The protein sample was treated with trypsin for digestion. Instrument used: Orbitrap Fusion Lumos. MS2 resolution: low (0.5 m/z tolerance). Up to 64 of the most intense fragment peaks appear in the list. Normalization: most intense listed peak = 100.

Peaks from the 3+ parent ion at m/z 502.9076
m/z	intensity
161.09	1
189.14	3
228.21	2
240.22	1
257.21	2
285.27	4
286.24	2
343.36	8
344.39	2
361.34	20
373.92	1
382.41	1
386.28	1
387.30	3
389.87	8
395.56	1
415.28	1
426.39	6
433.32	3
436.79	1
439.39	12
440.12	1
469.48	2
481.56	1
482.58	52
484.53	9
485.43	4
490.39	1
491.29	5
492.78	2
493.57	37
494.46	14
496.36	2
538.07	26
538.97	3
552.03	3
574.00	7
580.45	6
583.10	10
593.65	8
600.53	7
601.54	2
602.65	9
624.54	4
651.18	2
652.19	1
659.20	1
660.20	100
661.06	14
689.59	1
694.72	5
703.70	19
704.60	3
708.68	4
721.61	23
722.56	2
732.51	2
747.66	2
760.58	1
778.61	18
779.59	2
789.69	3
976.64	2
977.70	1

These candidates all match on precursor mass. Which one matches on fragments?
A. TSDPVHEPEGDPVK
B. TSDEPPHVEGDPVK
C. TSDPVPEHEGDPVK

B. Matched b and y fragment ions: 7 for A, 11 for B and 7 for C.

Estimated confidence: almost certain, 99%
Peak assignments:
343.36  y3
538.07  y10++
602.65  y11++
660.20  y12++
703.70  y13++
189.14  b2
433.32  b4
583.10  b11++
593.65  y11-H2O++ or y11-NH3++